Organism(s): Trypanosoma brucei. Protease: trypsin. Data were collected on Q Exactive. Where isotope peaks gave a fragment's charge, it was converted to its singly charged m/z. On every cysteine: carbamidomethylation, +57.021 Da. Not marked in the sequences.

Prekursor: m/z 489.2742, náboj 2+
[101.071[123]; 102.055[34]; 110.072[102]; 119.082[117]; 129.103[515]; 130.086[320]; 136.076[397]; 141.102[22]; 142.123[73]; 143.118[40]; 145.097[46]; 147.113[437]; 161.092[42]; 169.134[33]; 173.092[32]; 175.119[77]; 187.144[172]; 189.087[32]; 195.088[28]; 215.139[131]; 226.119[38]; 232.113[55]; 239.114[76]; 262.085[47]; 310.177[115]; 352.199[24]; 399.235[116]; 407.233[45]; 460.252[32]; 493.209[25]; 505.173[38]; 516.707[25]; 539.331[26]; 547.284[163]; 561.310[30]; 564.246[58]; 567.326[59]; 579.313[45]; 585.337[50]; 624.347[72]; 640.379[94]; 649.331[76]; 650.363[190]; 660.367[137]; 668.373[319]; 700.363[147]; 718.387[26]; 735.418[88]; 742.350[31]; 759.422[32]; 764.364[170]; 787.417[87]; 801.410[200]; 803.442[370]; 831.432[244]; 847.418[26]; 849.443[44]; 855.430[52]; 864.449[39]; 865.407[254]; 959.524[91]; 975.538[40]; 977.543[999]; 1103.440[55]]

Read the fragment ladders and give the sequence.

A precursor at m/z 489.2742 with charge 2+ means a neutral mass of 976.534 Da.

y series | from C-terminus | start H2O + H+ (19.018):
y1 147.113: +128.095 = K
y2 310.177: +163.064 = Y
y 579.313: +269.136 = a gap, left open
y 735.418: +156.105 = R
y 864.449: +129.031 = E
Going from the last y ion to the whole peptide (MH+): 113.09 = L/I

b series (read from the N-terminus; start 1.007, a proton):
b 399.235: +398.228 = a gap, left open
b 567.326: +168.091 = a gap that fits A + P (order open)
b 668.373: +101.047 = T
b 831.432: +163.059 = Y
Final b -> MH+ less water: 128.10 = K

So far the sequence reads LER(168.091 Da)TYK, with masses in place of the unread parts. L stands for leucine or isoleucine, which have the same mass.

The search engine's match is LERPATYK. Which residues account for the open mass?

168.091 = PA (calculated 168.090)
Its calculated mass is 976.534 Da, and the precursor gives 976.534.

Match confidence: very high
Ions assigned: immonium E at 102.055, y1-H2O at 129.103, y1-NH3 at 130.086, immonium Y at 136.076, y1 at 147.113, a2 at 215.139, y2 at 310.177, b3 at 399.235, a5 at 539.331, y5-H2O at 561.310, b5 at 567.326, y5 at 579.313, a6 at 640.379, b6-H2O at 650.363, b6 at 668.373, y6-NH3 at 718.387, y6 at 735.418, a7 at 803.442, b7 at 831.432, y7 at 864.449, prec at 977.543